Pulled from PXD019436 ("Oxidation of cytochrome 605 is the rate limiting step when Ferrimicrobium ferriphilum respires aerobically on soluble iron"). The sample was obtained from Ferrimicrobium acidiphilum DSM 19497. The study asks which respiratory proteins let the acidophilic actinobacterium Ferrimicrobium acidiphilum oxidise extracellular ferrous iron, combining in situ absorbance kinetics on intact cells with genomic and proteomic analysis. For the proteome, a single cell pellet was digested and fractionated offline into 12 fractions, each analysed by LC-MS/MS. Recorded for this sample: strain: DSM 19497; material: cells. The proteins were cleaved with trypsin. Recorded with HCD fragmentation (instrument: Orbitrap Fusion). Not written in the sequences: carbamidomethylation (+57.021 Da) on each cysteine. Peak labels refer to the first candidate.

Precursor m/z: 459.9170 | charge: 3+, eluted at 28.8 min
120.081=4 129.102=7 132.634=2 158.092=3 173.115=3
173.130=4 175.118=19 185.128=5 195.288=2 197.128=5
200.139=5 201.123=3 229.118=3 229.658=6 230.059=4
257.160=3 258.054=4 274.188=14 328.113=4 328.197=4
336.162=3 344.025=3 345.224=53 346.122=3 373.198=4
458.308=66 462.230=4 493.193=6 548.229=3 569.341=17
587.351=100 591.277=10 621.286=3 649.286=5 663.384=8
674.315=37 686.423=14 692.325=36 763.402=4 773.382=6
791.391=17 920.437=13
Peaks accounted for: 175.118 [y1]; 274.188 [y2]; 345.224 [y3]; 173.115 [y3++]; 458.308 [y4]; 229.658 [y4++]; 587.351 [y5]; 686.423 [y6]; 200.139 [b2]; 462.230 [b4]; 591.277 [b5]; 692.325 [b6]; 791.391 [b7]; 920.437 [b8]; 158.092 [y1-NH3]; 257.160 [y2-NH3]; 328.197 [y3-NH3]; 569.341 [y5-H2O]; 674.315 [b6-H2O]; 773.382 [b7-H2O]; 763.402 [a7]; 173.130 [TV-CO internal]; 185.128 [LA internal]; 201.123 [TV internal]; 229.118 [VE internal]; 328.113 [DET-H2O internal]; 346.122 [DET internal]; 493.193 [FDET internal]; 120.081 [imm(F)]
Assignment: AKFDETVELAVR - very strong
Modifications: none
Chemical formula: C61H100N16O20
Theoretical neutral mass: 1376.7300 Da
Bonds covered: 9 of 11
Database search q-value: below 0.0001
Species: Ferrimicrobium acidiphilum
Stretches of unproven order: A1-K2, F3-D4